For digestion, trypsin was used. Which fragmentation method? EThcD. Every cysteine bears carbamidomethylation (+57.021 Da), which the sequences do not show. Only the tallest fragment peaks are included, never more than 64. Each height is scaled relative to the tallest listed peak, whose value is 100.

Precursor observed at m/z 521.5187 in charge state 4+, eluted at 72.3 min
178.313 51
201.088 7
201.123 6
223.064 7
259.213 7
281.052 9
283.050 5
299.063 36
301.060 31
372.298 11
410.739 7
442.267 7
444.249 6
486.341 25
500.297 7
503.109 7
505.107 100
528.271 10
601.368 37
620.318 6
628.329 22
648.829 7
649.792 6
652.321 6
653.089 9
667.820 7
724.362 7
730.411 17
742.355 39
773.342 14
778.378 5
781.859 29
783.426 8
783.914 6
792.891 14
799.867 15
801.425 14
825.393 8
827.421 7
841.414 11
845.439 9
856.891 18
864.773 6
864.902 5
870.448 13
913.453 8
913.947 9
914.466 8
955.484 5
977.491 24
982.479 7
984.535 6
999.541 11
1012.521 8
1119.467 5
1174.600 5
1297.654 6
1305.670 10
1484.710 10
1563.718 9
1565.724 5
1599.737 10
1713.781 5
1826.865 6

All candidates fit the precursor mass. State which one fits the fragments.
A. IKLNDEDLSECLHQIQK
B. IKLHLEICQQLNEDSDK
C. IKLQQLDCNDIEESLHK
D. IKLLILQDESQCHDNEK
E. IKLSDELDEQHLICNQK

The answer is IKLNDEDLSECLHQIQK, option A.

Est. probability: 0.99
Matched peaks:
c2 259.213
c3 372.298
c4 486.341
z4 500.297
y8++ 528.271
c5 601.368
z10++ 620.318
y10++ 628.329
c11++ 667.820
c12++ 724.362
c6 730.411
z12++ 742.355
c13++ 792.891
z13++ 799.867
c7 845.439
z14++ 856.891
y14++ 864.902
c16++ 977.491
c10 1174.600
z12+H 1484.710
z13+H 1599.737
z14+H 1713.781
z15+H 1826.865